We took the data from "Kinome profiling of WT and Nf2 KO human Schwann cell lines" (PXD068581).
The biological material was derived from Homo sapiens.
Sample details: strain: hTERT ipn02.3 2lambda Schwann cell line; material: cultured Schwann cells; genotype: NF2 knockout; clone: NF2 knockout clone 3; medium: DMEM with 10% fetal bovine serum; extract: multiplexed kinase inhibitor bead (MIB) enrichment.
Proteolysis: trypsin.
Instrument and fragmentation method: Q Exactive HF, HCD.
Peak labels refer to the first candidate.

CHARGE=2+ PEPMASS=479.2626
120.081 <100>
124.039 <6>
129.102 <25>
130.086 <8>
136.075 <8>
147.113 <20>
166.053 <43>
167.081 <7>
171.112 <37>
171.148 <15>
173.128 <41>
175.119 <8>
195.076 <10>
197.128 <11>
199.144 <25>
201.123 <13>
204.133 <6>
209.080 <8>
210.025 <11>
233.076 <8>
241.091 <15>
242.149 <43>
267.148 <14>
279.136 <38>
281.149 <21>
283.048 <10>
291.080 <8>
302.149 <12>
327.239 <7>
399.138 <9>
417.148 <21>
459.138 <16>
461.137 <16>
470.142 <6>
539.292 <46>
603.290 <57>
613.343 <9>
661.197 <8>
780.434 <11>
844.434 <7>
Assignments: 175.119 is y1 | 603.290 is y5 | 302.149 is y5^2+ | 844.434 is y8 | 171.112 is b2 | 242.149 is b3 | 539.292 is y5-CH4SO | 780.434 is y8-CH4SO
Peptide candidates: {"LGALPSM(ox)PR": "almost certain"}
Modified residues: oxidation on M7 | Elemental formula: C41H72N12O12S | Calculated monoisotopic mass: 956.5113 Da | Intensity explained: 28% | Backbone bonds with an ion: 5 of 8 | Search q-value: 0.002 | Protein: Serine/threonine-protein kinase SIK3 (SIK3, Q9Y2K2) | Location: 394-402 | Organism: Homo sapiens | Measured neutral mass: 956.511 Da | Residues the ladder does not order: P5-P8